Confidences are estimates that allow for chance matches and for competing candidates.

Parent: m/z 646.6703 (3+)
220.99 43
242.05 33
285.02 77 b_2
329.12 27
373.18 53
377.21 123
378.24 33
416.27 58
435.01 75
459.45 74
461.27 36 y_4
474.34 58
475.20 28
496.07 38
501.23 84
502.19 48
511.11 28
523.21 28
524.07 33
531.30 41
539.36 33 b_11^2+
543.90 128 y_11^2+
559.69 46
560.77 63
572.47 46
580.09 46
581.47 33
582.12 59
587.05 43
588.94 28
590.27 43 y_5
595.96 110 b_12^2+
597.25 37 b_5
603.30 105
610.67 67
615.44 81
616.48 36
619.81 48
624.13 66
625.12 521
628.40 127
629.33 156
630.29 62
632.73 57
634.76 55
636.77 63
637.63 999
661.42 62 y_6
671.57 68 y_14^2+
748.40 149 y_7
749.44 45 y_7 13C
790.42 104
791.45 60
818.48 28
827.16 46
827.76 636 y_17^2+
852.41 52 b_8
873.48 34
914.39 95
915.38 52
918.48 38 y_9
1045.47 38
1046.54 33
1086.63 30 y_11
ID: M(ox)HPSKPSAPAGISAESAKR, confident
PTMs: oxidation on M1 | Precursor error: +5.2 ppm | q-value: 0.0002

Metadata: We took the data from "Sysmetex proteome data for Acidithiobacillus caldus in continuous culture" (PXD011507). Organism of origin: Acidithiobacillus caldus. The sample: strain: DSM 8584; genome: GCF_000175575.2; setting: axenic continuous culture, 38 °C; medium: Mackintosh basal salt medium with 5 mM potassium tetrathionate, pH 2.0. The protease here was trypsin. Fragmentation by CID; spectra measured on LTQ Orbitrap Elite. The fragment scans are low resolution (about ±0.5 m/z).